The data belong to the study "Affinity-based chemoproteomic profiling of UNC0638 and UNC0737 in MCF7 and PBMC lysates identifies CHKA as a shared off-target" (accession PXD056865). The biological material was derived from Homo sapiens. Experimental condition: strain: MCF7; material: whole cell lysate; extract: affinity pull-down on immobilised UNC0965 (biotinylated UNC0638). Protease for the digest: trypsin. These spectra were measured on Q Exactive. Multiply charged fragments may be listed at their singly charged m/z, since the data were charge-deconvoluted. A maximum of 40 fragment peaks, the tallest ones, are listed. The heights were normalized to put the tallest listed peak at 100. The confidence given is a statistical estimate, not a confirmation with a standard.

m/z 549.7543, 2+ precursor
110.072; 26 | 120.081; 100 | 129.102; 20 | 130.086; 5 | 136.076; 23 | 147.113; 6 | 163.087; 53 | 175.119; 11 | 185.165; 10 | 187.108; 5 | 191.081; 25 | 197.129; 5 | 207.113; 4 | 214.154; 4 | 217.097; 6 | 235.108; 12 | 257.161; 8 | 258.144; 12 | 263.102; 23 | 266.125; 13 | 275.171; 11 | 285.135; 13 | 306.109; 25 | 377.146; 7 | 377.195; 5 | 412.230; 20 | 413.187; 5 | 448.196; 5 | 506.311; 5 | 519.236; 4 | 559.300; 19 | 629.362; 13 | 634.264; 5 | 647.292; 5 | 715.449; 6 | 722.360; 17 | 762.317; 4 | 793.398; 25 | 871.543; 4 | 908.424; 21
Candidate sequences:
  [Carbamyl]-FDAYFHQK, probability 85%
Modified residues: carbamylation on the N-terminus | Molecular formula: C52H67N13O14 | Monoisotopic mass: 1097.4930 Da | Error: +0.9 ppm | Matched intensity: 80% | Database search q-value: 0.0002 | Protein: Choline kinase alpha (CHKA, P35790) | Species: Homo sapiens
Fragment ions:
110.072; 26 <imm(H)> | 120.081; 100 <imm(F)> | 129.102; 20 <y1-H2O> | 130.086; 5 <y1-NH3> | 136.076; 23 <imm(Y)> | 147.113; 6 <y1> | 163.087; 53 <a1> | 175.119; 11 <unassigned> | 185.165; 10 <unassigned> | 187.108; 5 <unassigned> | 191.081; 25 <b1> | 197.129; 5 <unassigned> | 207.113; 4 <AY-CO internal> | 214.154; 4 <unassigned> | 217.097; 6 <unassigned> | 235.108; 12 <AY internal> | 257.161; 8 <y2-H2O> | 258.144; 12 <y2-NH3> | 263.102; 23 <unassigned> | 266.125; 13 <HQ internal> | 275.171; 11 <y2> | 285.135; 13 <FH internal> | 306.109; 25 <b2> | 377.146; 7 <b3> | 377.195; 5 <unassigned> | 412.230; 20 <y3> | 413.187; 5 <unassigned> | 448.196; 5 <YFH internal> | 506.311; 5 <unassigned> | 519.236; 4 <AYFH internal> | 559.300; 19 <y4> | 629.362; 13 <unassigned> | 634.264; 5 <unassigned> | 647.292; 5 <unassigned> | 715.449; 6 <unassigned> | 722.360; 17 <y5> | 762.317; 4 <unassigned> | 793.398; 25 <y6> | 871.543; 4 <unassigned> | 908.424; 21 <y7>